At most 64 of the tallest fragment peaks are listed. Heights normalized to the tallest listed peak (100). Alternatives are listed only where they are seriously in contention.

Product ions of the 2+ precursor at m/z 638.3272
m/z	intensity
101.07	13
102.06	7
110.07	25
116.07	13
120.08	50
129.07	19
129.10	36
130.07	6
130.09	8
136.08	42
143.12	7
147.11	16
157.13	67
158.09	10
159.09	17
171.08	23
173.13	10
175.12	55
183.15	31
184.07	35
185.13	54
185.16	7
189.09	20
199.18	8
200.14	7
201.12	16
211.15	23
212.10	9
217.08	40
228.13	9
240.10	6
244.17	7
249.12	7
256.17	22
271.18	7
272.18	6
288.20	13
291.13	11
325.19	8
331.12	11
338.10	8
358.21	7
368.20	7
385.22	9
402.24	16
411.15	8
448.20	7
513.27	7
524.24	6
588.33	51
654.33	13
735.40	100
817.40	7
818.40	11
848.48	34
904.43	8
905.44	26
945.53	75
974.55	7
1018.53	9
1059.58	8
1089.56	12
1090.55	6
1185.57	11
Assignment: TDNPLFWNLR, 0.99
Modifications: none | Formula: C59H86N16O16 | Theoretical neutral mass: 1274.6408 Da | Bond coverage: 8 of 9 | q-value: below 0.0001 | From protein: RNA helicase (NCU06371, Q7S9T5) | Residues: 149-158 | Organism: Neurospora crassa | Order not fixed by the main ion series: T1-D2
Peak identities: 120.08 imm. F | 158.09 y1-NH3 | 159.09 imm. W | 175.12 y1 | 183.15 int PL-CO | 189.09 a2 | 200.14 int NL-CO | 211.15 int PL | 212.10 int NP | 217.08 b2 | 228.13 int NL | 271.18 y2-NH3 | 288.20 y2 | 325.19 int NPL | 331.12 b3 | 358.21 int PLF | 368.20 y5^2 | 385.22 y3-NH3 | 402.24 y3 | 411.15 b4-NH3 | 448.20 int FWN | 524.24 b5-NH3 | 588.33 y4 | 735.40 y5 | 848.48 y6 | 945.53 y7 | 1059.58 y8

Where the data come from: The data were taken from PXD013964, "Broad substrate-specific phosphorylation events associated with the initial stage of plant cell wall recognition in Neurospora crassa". Taxonomy: Neurospora crassa. Sample details: strain: FGSC 2489; genotype: wild type; medium: Vogel's salts, pre-grown on 2% sucrose; treatment: D-xylose; dose: 2 mM; time: 2 minute. The enzyme used for digestion was trypsin. MS/MS acquired on Q Exactive.